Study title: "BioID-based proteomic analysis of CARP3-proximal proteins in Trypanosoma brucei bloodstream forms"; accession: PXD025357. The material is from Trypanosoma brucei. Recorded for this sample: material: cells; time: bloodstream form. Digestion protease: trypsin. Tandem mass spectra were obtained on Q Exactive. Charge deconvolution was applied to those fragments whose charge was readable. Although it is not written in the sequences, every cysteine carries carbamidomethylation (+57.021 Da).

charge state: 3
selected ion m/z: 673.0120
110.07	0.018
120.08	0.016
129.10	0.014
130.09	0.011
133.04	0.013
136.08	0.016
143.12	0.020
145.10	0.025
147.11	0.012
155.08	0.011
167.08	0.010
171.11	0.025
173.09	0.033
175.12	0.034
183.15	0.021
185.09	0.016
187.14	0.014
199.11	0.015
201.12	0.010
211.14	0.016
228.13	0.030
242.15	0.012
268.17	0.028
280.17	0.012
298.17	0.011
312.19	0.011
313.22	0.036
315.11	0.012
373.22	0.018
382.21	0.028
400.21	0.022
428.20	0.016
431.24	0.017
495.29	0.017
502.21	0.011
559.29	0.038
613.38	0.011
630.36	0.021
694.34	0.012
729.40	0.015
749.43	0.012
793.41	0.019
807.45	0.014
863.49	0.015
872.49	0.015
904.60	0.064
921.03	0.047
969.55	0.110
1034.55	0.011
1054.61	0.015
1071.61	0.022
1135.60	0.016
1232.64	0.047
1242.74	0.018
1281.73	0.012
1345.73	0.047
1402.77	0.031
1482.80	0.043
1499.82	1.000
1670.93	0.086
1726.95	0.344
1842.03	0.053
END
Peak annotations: imm Y (136.08), a2 (143.12), b2 (171.11), y1 (175.12), y4 (431.24), y5 (559.29), y8 (872.49), y9 (969.55)
First choice: VAEGYDQTAIPSILQAQGR
Estimated probability: 90%
Mods: none
Elemental formula: C87H141N25O30
Precursor mass error: -6.7 ppm
Matched intensity: 10%
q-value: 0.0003
Residues the ladder does not order: V1-A2, E3-I10, S12-L14, A16-G18